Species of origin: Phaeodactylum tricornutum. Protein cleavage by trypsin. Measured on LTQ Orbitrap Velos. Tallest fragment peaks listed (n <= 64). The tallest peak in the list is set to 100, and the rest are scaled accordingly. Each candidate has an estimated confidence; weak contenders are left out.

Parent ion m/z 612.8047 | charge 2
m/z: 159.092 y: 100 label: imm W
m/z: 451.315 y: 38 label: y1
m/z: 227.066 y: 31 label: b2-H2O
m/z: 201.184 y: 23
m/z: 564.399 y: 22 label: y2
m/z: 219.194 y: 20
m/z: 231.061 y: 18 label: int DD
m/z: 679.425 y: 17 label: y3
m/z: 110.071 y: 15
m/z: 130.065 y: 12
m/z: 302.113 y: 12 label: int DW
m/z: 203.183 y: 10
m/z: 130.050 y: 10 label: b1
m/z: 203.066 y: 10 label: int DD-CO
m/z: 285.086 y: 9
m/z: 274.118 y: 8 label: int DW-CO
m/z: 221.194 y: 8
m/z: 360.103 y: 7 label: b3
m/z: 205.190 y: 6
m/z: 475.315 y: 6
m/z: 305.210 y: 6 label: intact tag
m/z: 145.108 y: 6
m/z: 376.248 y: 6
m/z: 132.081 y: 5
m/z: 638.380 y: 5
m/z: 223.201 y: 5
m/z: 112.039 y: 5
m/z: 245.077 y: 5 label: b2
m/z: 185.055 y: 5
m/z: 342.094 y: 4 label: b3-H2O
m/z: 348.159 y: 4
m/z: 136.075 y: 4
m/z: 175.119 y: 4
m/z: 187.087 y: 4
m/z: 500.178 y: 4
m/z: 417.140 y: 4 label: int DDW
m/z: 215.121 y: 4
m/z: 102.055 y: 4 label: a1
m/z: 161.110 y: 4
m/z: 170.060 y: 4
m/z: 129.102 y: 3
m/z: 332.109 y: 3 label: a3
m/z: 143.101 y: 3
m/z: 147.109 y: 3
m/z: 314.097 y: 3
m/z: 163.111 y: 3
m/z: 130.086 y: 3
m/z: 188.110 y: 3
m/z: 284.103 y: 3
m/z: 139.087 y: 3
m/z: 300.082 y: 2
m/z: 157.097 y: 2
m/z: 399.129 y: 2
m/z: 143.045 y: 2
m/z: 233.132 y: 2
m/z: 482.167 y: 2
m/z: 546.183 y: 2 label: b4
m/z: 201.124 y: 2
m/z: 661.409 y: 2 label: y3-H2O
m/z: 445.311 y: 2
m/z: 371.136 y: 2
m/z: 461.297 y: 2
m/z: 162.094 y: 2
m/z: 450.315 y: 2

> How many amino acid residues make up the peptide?
Its length is 7 residues.

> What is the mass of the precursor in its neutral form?
It comes to 1223.595 Da, via (m/z − 1.00728) × 2.

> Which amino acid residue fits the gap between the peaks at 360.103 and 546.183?
The separation is 186.080, consistent with tryptophan (W) at residue mass 186.079.

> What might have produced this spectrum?
1) (+42.01)-SDDWDLK(+304.21) | 0.99

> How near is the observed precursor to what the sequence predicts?
Since the calculated m/z is 612.8061, the error works out to -2.3 ppm.

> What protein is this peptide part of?
UDP-glucose/GDP-mannose dehydrogenase N-terminal domain-containing protein (PTTT1_LOCUS43524, A0A8J9TD25), residues 2 to 8.